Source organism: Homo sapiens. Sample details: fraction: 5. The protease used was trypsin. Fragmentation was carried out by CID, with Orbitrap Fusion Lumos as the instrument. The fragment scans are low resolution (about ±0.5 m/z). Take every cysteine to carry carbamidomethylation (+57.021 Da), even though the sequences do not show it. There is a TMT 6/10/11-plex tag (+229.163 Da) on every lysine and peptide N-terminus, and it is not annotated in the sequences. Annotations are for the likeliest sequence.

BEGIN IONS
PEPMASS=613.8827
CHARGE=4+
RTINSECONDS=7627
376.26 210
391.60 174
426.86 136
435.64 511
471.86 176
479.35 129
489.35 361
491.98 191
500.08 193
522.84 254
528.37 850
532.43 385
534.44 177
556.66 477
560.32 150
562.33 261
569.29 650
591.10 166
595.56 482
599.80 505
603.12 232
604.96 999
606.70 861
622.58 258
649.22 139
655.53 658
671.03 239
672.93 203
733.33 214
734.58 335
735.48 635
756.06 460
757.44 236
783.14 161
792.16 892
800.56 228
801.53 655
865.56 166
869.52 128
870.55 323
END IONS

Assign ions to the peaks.
376.26 y1 +K, 489.35 y2 +L, 870.55 y6, 671.03 y8++ +LK, 735.48 y9++ +E, 528.37 b3 +NLA, 869.52 b6 +LDI, 556.66 b8++ +NE, 792.16 b10++ +LK, 783.14 b10-H2O++

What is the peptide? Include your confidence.
NLALDINELKPGNLLK 0.99

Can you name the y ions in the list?
y1, y2, y6, y8 and y9.

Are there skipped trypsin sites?
No, none.

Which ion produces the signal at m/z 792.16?
m/z 792.16 = b10++; the first 10 residues (NLALDINELK), charge 2+.

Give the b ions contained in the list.
b3, b6, b8 and b10.